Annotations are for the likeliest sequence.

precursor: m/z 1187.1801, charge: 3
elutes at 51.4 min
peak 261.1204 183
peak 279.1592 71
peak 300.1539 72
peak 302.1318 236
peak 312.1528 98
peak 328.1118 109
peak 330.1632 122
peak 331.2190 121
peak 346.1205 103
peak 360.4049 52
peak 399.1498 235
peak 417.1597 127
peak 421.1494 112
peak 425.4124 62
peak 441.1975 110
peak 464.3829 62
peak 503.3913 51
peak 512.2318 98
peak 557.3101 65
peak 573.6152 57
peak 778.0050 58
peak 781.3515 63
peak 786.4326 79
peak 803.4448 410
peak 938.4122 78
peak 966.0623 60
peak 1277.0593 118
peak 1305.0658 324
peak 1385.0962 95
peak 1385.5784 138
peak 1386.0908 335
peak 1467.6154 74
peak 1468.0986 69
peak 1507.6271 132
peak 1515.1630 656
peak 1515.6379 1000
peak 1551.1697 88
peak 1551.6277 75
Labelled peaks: 331.2190 [y2], 557.3101 [y4], 279.1592 [y4^2], 803.4448 [y6], 781.3515 [y15^2], 938.4122 [y18^2], 1305.0658 [y25^2], 1385.0962 [y26^2], 1515.1630 [y28^2], 330.1632 [b3], 786.4326 [y6-NH3], 312.1528 [b3-H2O], 441.1975 [b4-H2O], 512.2318 [b5-H2O], 302.1318 [TEA internal], 328.1118 [DTE-H2O internal], 346.1205 [DTE internal], 417.1597 [DTEA internal], 421.1494 [PYC[Carbamidomethyl] internal]
Candidate: LDTEAPYC[Carbamidomethyl]GPSSYNQGQESGAGC[Carbamidomethyl]GPGDVFPERR isolated at M+1 (90%)
Modifications: carbamidomethylation on C8 and carbamidomethylation on C23
Monoisotopic mass: 3557.5212 Da
Explained intensity: 51%
Protein match: Keratinocyte proline-rich protein (KPRP, Q5T749)
Protein positions: 523-555

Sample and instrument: Sample species: Homo sapiens. Recorded for this sample: strain: HEK293; material: NOX4 co-immunoprecipitate from cell lysate; treatment: bait: anti-NOX4 antibody; mixed: NOX4 overexpressing versus control HEK293 cells; fraction: gel slice 01. The digestion used trypsin. MS/MS fragmentation: HCD.